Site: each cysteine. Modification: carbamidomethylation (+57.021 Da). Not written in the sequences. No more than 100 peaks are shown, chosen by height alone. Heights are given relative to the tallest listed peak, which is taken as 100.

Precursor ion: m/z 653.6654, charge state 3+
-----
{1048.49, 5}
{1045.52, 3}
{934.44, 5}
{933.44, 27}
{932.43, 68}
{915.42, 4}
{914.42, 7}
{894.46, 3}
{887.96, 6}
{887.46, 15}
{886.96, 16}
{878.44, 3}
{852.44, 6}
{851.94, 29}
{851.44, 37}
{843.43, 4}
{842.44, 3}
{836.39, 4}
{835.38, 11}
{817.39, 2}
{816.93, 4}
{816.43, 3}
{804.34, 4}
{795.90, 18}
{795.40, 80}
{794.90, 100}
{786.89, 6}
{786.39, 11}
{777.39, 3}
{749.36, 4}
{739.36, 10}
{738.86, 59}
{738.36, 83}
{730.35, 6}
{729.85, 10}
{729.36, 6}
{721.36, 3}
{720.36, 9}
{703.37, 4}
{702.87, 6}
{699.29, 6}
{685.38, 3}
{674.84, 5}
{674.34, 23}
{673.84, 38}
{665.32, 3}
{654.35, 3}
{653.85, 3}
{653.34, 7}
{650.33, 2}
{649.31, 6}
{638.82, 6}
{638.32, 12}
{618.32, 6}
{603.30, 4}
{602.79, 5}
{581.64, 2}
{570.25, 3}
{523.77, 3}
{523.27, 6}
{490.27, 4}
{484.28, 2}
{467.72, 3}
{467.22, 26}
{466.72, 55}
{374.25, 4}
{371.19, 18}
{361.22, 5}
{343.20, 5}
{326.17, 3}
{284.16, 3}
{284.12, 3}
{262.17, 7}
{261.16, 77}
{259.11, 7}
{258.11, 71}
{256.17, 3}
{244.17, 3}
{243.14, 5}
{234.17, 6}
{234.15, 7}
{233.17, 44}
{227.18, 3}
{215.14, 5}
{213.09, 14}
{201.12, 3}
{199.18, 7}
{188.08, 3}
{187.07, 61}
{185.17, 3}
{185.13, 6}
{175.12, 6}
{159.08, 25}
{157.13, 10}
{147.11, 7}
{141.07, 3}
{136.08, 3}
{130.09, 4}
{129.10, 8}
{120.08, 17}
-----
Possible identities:
#1 DAALLEAARANNMQEVSR (99%)
Formula: C79H135N27O29S | Explained intensity: 62% | Species: Homo sapiens | Measured neutral mass: 1957.974 Da | Stretches of unproven order: D1-A2, A10-N12, V16-S17
Fragment assignments: AL-28 internal (157.13), a2 (159.08), y1 (175.12), AL internal (185.13), b2 (187.07), b2 13C (188.08), LL-28 internal (199.18), LE-28 internal (215.14), LL internal (227.18), LE internal (243.14), AAL internal (256.17), b3 (258.11), b3 13C (259.11), a4 (343.20), y3 (361.22), b4 (371.19), b5 (484.28), y4 (490.27), y10(2+) (602.79), y5 (618.32), y11(2+) (638.32), y11(2+) 13C (638.82), y12-17(2+) (665.32), y12(2+) (673.84), y12(2+) 13C (674.34), y12(2+) 13C2 (674.84), y13-18(2+) (729.36), y13-17(2+) (729.85), y13-17(2+) 13C (730.35), y13(2+) (738.36), y13(2+) 13C (738.86), y13(2+) 13C2 (739.36), y6 (749.36), y14-17(2+) (786.39), y14(2+) (794.90), y14(2+) 13C (795.40), y14(2+) 13C2 (795.90), y15-18(2+) (842.44), y15(2+) (851.44), y15(2+) 13C (851.94), y15(2+) 13C2 (852.44), y16-17(2+) (878.44), y16(2+) (886.96), y16(2+) 13C (887.46), y16(2+) 13C2 (887.96), y9 (1048.49)

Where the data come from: Taxon: Homo sapiens. Sample conditions: method: Q Exactive, LC-MS/MS. Protein digestion was performed with trypsin. The technique used to fragment the peptides was HCD.